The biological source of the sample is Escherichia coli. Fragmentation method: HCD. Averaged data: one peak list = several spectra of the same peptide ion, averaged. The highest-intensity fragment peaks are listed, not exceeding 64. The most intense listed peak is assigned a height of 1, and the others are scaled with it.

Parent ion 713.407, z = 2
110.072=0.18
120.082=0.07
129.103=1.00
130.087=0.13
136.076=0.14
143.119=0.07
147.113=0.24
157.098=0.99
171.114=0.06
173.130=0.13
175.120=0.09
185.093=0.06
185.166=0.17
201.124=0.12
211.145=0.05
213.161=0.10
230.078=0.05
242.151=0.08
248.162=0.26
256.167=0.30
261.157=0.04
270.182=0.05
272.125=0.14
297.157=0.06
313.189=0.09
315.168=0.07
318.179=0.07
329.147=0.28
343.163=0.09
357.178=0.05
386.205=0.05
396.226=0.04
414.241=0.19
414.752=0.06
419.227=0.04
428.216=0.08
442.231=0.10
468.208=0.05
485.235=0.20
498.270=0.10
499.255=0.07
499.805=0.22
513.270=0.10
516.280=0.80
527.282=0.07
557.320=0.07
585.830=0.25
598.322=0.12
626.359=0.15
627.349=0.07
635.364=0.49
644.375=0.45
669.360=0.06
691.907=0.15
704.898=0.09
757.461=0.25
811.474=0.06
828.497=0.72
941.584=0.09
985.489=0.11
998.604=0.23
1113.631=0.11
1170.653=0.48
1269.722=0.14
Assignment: (carb)-IVGDGIAIKPTGNK (prob. 99%)
Mods: carbamylation on the N-terminus
Monoisotopic mass: 1424.7987 Da
Bond coverage: 13 of 13
Protein match: PTS system glucose-specific EIIA component (crr, P69783)
Species: Escherichia coli
Fragment assignments: y1 (147.11), y2 (261.16), y3 (318.18), y4 (419.23), y5 (516.28), y6 (644.38), y7 (757.46), y8 (828.50), y8²⁺ (414.75), y9 (941.58), y10 (998.60), y10²⁺ (499.81), y11 (1113.63), y11²⁺ (557.32), y12 (1170.65), y12²⁺ (585.83), y13 (1269.72), y13²⁺ (635.36), b1 (157.10), b2 (256.17), b3 (313.19), b4 (428.22), b5 (485.24), b6 (598.32), b7 (669.36), y1-NH3 (130.09), y5-H2O (498.27), y5-NH3 (499.26), y6-H2O (626.36), y6-NH3 (627.35), y8-NH3 (811.47), a1 (129.10), p-NH3²⁺ (704.90), GI-CO internal (143.12), GI internal (171.11), GDG internal (230.08), GIA internal (242.15), VGD internal (272.13), VGDG internal (329.15), GDGI internal (343.16), DGIA internal (357.18)